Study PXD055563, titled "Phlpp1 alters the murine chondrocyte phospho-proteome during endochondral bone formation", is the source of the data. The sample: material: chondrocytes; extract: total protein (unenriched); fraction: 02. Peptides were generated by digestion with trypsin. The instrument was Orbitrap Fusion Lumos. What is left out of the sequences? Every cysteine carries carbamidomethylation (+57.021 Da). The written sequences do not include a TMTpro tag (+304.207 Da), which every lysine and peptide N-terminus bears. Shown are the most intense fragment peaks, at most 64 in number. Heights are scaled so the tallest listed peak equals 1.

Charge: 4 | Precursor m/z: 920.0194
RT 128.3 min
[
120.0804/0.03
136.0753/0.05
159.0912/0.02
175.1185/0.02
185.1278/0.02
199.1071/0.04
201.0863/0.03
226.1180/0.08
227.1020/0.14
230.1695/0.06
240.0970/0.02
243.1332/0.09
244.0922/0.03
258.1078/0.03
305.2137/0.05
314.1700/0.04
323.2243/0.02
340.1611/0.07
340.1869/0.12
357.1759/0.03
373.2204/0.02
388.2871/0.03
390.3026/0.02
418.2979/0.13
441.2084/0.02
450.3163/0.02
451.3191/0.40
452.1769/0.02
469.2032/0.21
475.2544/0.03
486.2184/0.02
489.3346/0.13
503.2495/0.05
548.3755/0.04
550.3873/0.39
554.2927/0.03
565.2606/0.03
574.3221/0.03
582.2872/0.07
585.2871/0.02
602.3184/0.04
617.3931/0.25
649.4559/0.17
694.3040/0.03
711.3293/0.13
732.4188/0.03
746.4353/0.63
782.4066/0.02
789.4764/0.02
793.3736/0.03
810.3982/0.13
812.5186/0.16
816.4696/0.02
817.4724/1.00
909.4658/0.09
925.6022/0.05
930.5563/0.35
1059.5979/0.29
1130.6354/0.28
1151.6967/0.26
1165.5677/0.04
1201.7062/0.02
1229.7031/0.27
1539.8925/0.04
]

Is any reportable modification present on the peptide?
No, none to report.

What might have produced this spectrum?
1. LAQEALEAVPQNEIEVVSTSLPELYVVK (99%)

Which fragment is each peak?
136.0753 imm(Y) | 185.1278 int AL | 199.1071 int PE-CO | 201.0863 int EA | 226.1180 int PQ | 227.1020 int PE | 240.0970 int QE-H2O | 243.1332 int LE | 244.0922 int NE | 258.1078 int QE | 305.2137 cleaved tag | 314.1700 int EAL | 340.1611 int PQN | 340.1869 int LPE | 357.1759 int NEI | 390.3026 a1 | 418.2979 b1 | 451.3191 y1 | 469.2032 int PQNE | 486.2184 int NEIE | 489.3346 b2 | 503.2495 int PELY | 550.3873 y2 | 582.2872 int PQNEI | 602.3184 int PELYV | 617.3931 b3 | 649.4559 y3 | 711.3293 int PQNEIE | 746.4353 b4 | 789.4764 a5 | 812.5186 y4 | 817.4724 b5 | 925.6022 y5 | 930.5563 b6 | 1059.5979 b7 | 1130.6354 b8 | 1151.6967 y7 | 1201.7062 a9 | 1229.7031 b9 | 1539.8925 y11

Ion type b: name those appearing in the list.
b1, b2, b3, b4, b5, b6, b7, b8 and b9.